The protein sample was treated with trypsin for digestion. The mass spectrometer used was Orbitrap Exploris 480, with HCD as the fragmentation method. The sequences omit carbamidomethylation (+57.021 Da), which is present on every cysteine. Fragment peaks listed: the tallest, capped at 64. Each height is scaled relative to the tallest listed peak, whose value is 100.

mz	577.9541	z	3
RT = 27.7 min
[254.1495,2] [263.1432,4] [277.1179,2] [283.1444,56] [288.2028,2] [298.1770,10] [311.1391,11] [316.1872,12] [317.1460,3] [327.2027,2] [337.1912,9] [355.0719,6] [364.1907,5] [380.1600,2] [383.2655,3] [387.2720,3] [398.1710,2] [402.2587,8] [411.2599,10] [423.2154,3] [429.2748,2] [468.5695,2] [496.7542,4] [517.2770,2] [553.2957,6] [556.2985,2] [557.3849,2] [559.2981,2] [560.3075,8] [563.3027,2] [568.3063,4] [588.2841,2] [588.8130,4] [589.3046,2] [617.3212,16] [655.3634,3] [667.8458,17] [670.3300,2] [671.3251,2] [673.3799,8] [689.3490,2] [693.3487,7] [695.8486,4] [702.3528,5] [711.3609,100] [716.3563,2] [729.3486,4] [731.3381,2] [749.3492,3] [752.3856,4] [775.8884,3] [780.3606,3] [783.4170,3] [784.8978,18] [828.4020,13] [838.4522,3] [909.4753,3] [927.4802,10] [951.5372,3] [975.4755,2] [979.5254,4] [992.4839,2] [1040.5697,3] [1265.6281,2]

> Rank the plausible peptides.
YFSTGALFGDVGDARR (99%)

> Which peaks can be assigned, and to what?
402.2587 is y3 | 517.2770 is y4 | 673.3799 is y6 | 337.1912 is y6²⁺ | 423.2154 is y8²⁺ | 992.4839 is y9 | 496.7542 is y9²⁺ | 553.2957 is y10²⁺ | 588.8130 is y11²⁺ | 617.3212 is y12²⁺ | 667.8458 is y13²⁺ | 711.3609 is y14²⁺ | 784.8978 is y15²⁺ | 311.1391 is b2 | 398.1710 is b3 | 556.2985 is y5-H2O | 655.3634 is y6-H2O | 828.4020 is y8-NH3 | 975.4755 is y9-NH3 | 702.3528 is y14-H2O²⁺ | 775.8884 is y15-H2O²⁺ | 380.1600 is b3-H2O | 283.1444 is a2 | 317.1460 is internal-STGA

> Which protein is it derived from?
Luciferase-like monooxygenase family protein (MXAN_3937, Q1D5F6), residues 310 to 325.

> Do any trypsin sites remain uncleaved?
Missed after R15; count 1.

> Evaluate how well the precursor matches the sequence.
Calculated m/z: 577.9532; error: +1.6 ppm.